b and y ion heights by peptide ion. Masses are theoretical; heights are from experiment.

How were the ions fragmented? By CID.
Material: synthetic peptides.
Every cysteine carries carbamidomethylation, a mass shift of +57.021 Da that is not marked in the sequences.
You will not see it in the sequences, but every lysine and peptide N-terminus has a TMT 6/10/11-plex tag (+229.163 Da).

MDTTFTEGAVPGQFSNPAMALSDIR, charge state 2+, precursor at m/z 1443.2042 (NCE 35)
1959.959 50 y19
1912.895 50 b16
1830.917 140 y18
1798.852 30 b15
1773.895 30 y17
1711.820 20 b14
1702.858 120 y16
1603.790 999 y15
1564.751 20 b13
1506.737 50 y14
1379.671 280 b11
1321.657 80 y12
1282.619 819 b10
1263.102 30 y24^2+
1205.589 20 y23^2+
1183.550 549 b9
1174.589 60 y11
1112.513 130 b8
1104.541 20 y21^2+
1087.556 50 y10
1055.492 200 b7
1031.007 20 y20^2+
980.483 10 y19^2+
973.514 150 y9
926.449 80 b6
915.962 10 y18^2+
876.461 20 y8
825.401 80 b5
805.424 50 y7
678.333 50 b4
674.383 20 y6
577.285 20 b3
490.262 10 y4
476.238 70 b2

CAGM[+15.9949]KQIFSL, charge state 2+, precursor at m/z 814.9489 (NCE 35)
1410.764 80 b8
1263.695 20 b7
1239.697 80 y9
1168.660 60 y8
1150.611 20 b6
1111.638 10 y7
1022.553 30 b5
964.603 80 y6
749.402 370 b9^2+
705.886 999 b8^2+
665.295 30 b4
632.351 739 b7^2+
620.352 20 y9^2+
607.345 10 y5
575.809 280 b6^2+
518.259 40 b3
511.780 40 b5^2+
479.286 60 y4
461.238 90 b2
390.201 130 b1

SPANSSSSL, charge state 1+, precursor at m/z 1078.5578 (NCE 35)
947.463 609 b8
860.431 440 b7
773.399 310 b6
762.363 999 y8
686.367 280 b5
665.310 30 y7
599.335 340 b4
594.273 20 y6
485.292 140 b3
414.255 10 b2
317.202 100 b1

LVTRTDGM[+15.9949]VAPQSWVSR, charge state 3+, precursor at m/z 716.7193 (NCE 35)
1233.604 71 y11
930.479 143 y8
903.452 71 y16^2+
859.442 285 y7
645.358 143 b10^2+
458.277 999 b6^2+